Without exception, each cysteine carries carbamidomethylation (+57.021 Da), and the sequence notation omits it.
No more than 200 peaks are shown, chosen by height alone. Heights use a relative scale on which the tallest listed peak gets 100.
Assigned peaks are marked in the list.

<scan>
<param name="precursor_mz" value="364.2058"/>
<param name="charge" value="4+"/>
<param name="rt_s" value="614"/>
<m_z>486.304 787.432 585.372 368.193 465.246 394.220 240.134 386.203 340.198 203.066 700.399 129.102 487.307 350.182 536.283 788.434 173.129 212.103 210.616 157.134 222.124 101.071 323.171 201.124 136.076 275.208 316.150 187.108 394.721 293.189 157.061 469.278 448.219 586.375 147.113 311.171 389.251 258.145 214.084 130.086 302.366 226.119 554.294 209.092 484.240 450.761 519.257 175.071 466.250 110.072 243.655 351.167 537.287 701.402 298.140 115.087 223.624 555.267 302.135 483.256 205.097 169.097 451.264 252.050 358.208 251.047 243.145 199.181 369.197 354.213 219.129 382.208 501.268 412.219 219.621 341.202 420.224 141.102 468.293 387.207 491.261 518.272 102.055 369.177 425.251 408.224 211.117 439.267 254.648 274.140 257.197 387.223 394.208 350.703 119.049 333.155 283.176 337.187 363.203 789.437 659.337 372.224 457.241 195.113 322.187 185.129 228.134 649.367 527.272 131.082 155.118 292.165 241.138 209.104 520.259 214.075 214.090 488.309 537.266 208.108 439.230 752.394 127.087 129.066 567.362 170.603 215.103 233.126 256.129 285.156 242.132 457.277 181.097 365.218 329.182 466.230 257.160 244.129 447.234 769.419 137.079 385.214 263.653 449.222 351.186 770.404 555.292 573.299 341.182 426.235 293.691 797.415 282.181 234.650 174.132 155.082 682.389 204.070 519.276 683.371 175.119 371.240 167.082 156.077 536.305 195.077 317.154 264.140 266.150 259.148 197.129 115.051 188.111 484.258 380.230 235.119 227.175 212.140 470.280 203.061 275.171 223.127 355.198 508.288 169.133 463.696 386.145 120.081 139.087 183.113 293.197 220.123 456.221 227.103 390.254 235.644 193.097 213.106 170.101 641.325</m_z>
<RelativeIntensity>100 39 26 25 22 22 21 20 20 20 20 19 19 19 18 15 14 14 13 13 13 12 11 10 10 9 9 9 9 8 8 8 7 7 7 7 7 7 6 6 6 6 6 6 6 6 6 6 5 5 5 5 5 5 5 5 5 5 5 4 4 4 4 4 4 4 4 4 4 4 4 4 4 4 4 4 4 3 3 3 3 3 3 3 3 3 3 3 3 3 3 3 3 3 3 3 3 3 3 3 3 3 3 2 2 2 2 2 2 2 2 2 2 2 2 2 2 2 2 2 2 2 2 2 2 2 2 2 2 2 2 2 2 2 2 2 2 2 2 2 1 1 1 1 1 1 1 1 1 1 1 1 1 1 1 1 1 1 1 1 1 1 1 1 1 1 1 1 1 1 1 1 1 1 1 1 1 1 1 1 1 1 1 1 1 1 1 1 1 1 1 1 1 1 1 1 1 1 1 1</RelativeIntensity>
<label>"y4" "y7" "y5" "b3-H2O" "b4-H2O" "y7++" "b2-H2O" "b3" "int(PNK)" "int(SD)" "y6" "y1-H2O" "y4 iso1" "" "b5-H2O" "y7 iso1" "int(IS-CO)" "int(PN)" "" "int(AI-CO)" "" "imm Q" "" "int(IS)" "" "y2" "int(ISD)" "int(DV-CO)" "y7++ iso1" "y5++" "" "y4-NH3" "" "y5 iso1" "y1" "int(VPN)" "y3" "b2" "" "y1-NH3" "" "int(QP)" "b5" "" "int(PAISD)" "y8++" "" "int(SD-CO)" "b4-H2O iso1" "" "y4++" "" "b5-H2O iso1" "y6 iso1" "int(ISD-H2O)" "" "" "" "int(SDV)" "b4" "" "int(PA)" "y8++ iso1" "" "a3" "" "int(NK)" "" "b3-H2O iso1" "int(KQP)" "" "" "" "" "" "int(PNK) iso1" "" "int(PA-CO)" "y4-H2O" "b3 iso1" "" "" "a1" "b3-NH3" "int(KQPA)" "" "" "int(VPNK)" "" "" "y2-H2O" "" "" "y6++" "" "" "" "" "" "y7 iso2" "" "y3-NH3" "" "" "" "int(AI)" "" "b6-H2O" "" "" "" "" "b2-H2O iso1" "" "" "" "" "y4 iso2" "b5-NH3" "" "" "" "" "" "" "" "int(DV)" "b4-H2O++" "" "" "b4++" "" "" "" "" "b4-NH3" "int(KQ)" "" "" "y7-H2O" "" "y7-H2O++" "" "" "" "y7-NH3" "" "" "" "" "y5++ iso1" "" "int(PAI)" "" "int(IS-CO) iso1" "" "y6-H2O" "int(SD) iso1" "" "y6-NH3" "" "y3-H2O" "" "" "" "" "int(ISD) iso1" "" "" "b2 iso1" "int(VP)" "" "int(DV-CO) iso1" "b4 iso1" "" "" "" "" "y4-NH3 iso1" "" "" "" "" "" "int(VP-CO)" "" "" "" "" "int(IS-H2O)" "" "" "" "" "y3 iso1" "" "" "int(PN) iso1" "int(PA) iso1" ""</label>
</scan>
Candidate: EKQPAISDVPNKK
Confidence: 0.99
Elemental formula: C63H108N18O21
Monoisotopic mass: 1452.7936 Da
Precursor mass error: +0.3 ppm
Matched intensity: 71%
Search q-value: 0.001
Residues the ladder does not order: E1-K2

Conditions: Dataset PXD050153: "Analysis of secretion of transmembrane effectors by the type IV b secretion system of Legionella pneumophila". Species of origin: Legionella pneumophila. Proteins were cut into peptides with trypsin. MS instrument: Q Exactive | fragmentation: HCD.